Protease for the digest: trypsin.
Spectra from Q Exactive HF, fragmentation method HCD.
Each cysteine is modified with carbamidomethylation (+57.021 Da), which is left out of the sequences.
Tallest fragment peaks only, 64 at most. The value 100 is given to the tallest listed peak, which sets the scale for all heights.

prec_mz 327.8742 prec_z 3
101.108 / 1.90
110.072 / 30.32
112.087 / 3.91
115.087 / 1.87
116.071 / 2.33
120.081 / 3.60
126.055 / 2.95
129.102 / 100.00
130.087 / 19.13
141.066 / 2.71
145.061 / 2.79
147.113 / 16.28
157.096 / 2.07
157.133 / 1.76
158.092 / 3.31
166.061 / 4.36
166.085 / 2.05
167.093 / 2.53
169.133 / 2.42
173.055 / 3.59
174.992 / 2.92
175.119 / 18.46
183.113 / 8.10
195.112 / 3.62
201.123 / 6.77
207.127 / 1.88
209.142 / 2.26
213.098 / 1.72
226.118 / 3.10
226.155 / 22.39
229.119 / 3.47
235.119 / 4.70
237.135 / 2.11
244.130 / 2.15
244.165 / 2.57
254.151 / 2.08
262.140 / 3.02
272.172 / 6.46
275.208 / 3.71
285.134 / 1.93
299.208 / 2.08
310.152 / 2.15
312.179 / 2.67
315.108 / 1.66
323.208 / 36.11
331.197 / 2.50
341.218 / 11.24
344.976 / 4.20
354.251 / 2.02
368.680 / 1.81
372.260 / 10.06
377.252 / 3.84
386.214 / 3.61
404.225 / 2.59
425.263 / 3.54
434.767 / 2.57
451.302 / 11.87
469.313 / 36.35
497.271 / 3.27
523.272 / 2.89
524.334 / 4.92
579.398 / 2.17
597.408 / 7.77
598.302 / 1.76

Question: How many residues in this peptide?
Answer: Its length is 9 residues.

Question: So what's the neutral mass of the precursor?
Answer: 980.601 Da, found by subtracting 1.00728 from the m/z and multiplying the difference by 3.

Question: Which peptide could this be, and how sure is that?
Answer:
  LDGVKPPKK (high, 99%)

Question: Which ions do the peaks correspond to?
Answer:
y1 147.113
y2 275.208
y3 372.260
y4 469.313
y5 597.408
y5^2+ 299.208
y7^2+ 377.252
y8^2+ 434.767
b2 229.119
y1-H2O 129.102
y1-NH3 130.087
y3-H2O 354.251
y4-H2O 451.302
a2 201.123
int(KPP) 323.208
K immonium 101.108

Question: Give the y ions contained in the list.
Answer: y1, y2, y3, y4, y5, y7 and y8.

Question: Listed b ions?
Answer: b2.